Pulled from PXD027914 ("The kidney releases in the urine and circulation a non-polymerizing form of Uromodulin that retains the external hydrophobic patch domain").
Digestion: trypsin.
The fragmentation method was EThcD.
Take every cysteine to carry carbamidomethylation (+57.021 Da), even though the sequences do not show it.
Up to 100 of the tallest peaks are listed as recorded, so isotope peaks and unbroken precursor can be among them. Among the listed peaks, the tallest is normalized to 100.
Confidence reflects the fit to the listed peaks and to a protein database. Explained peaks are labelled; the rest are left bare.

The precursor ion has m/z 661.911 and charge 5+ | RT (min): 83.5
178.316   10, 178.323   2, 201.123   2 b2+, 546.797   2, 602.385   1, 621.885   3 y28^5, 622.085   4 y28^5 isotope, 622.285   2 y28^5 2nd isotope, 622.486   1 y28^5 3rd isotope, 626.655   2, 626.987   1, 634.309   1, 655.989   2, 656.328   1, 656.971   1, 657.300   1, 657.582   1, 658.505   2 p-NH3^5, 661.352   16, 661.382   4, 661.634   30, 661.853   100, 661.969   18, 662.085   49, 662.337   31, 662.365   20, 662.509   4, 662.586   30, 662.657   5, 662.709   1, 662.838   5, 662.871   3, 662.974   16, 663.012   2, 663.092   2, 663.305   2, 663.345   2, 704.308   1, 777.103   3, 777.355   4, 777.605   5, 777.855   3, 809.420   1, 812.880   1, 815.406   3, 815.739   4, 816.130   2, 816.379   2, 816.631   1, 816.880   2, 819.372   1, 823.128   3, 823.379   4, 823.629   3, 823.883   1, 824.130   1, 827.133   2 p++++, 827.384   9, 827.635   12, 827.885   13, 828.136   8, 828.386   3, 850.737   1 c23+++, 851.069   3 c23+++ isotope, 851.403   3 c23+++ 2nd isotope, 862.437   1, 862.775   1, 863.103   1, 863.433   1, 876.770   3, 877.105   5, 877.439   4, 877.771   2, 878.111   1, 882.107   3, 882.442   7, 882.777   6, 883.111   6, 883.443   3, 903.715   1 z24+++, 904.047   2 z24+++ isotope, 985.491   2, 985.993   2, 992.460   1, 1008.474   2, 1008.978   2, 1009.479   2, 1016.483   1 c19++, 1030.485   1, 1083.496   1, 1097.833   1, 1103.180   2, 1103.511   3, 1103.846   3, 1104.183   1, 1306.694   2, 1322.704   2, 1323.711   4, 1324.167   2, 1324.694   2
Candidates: {"SIPGILELTHNHGTENDADFAYHNGNTDPR": 0.90}
PTMs: none
Chemical formula: C141H209N43O50
Monoisotopic mass: 3304.5133 Da
Bonds covered: 4 of 29
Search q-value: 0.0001
Observed mass: 3304.519 Da
Order not fixed by the main ion series: S1-I2, P3-L6, E7-D19, F20-H23, N24-R30